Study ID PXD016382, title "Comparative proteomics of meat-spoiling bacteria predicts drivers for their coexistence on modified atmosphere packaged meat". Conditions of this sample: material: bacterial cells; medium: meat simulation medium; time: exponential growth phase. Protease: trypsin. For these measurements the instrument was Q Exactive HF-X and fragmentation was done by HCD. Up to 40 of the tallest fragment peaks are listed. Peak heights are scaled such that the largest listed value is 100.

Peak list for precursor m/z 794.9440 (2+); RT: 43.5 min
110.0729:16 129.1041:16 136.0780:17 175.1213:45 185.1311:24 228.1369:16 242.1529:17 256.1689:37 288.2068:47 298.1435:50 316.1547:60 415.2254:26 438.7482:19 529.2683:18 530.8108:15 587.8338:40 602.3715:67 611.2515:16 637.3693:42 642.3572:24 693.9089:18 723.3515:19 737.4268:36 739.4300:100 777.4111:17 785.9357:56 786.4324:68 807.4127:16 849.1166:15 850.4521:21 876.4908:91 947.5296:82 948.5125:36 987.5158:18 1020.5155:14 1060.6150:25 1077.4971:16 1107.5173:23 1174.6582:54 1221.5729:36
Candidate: DSLVNLAHHGASVIR 0.99
Error: +15.9 ppm
Matched intensity: 79%
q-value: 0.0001
Precursor neutral mass: 1587.873 Da
Stretches of unproven order: G10-V13
Annotation: {"y7": 739.4300, "y8": 876.4908, "y9": 947.5296, "p-NH3++": 786.4324, "y6": 602.3715, "b3": 316.1547, "p-H2O++": 785.9357, "y11": 1174.6582, "b3-H2O": 298.1435, "y2": 288.2068, "y1": 175.1213, "y12++": 637.3693, "y11++": 587.8338, "y14++": 737.4268, "b4": 415.2254, "y10": 1060.6150, "internal LA": 185.1311, "b6": 642.3572, "b8": 850.4521, "y8++": 438.7482, "b5": 529.2683, "y13++": 693.9089, "b9": 987.5158, "immonium H": 110.0729, "internal NL": 228.1369, "y10++": 530.8108}